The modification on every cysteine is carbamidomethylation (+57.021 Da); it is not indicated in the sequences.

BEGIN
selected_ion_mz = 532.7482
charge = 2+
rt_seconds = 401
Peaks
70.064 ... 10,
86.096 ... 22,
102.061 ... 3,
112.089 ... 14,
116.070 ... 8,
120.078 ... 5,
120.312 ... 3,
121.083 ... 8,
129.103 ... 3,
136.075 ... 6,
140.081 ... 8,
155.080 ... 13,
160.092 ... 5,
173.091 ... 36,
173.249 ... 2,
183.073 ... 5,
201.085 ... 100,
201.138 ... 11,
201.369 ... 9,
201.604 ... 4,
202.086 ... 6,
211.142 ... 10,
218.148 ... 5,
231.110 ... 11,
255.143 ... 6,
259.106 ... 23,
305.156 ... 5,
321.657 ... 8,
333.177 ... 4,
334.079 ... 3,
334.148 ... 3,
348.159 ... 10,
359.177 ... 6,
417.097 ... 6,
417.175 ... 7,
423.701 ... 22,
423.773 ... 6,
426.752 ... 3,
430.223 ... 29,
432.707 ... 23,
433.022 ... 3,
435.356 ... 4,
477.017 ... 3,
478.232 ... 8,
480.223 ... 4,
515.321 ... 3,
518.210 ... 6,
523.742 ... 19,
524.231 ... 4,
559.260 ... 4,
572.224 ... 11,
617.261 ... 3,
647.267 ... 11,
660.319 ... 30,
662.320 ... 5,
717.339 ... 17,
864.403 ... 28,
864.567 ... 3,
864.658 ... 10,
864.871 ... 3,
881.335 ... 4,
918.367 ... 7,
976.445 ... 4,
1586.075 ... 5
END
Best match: AEFGTEPDAK, probability 99%
PTMs: none | Molecular formula: C46H69N11O18 | Calculated mass: 1063.4822 Da | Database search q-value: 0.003 | Observed mass: 1063.482 Da | Stretches of unproven order: A1-E2, T5-E6
Matched peaks:
ion	m/z
b2	201.09
a2	173.09
y6	660.32
y4	430.22
y8	864.40
y8++	432.71
y8-H2O++	423.70
precursor-H2O++	523.74
y7	717.34
P immonium	70.06
b3	348.16
y6-H2O++	321.66
b9	918.37
y7++	359.18
b2-H2O	183.07
y2	218.15
y9-NH3	976.45
y3	333.18
precursor-NH3++	524.23
b6-H2O	617.26
y1-H2O	129.10

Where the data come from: Digestion: trypsin. Fragment ions were generated by CID.